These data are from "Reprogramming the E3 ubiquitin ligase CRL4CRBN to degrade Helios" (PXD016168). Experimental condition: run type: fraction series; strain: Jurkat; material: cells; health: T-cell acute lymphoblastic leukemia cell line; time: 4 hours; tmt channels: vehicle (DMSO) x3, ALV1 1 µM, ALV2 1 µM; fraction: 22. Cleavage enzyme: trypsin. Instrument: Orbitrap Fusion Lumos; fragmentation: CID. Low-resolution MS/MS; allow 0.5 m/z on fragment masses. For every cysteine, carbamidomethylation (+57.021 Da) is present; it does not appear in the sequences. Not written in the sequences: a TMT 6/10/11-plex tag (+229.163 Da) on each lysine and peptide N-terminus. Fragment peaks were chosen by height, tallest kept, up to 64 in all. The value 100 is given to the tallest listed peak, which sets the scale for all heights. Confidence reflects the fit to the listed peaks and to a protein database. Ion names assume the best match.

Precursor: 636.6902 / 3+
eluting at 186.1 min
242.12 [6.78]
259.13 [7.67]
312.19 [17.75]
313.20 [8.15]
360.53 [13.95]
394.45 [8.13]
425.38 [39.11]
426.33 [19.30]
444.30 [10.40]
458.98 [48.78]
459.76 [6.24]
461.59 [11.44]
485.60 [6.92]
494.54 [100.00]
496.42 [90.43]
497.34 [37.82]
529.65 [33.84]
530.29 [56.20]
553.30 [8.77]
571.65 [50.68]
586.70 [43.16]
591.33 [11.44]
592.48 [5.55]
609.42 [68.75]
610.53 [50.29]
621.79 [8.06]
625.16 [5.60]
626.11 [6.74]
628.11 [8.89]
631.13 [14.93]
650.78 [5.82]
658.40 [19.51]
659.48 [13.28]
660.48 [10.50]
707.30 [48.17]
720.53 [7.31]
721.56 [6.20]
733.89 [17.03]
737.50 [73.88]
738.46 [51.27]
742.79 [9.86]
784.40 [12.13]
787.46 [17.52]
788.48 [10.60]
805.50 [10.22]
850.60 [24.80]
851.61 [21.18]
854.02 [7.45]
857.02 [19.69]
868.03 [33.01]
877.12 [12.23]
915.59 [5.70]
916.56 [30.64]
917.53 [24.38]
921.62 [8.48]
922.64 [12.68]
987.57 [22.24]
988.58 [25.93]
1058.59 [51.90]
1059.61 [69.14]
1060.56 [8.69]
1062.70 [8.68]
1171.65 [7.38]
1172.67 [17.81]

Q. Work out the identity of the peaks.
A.
mz,ion
312.19,y2 +HR
425.38,y3 +L
496.42,y4 +A
609.42,y5 +L
737.50,y6 +Q
850.60,y7 +L
921.62,y8 +A
461.59,y8^2
626.11,y11^2 +EEA
658.40,b3 +WLE
787.46,b4 +E
394.45,b4^2
916.56,b5 +E
458.98,b5^2
987.57,b6 +A
1058.59,b7 +A
529.65,b7^2
1171.65,b8 +L
586.70,b8^2
707.30,b10^2 +QL
742.79,b11^2 +A
720.53,y6-17
631.13,prec-18^3
497.34,y4 M+1
788.48,b4 M+1

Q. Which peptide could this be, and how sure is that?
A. WLEEEAALQLALHR (99%)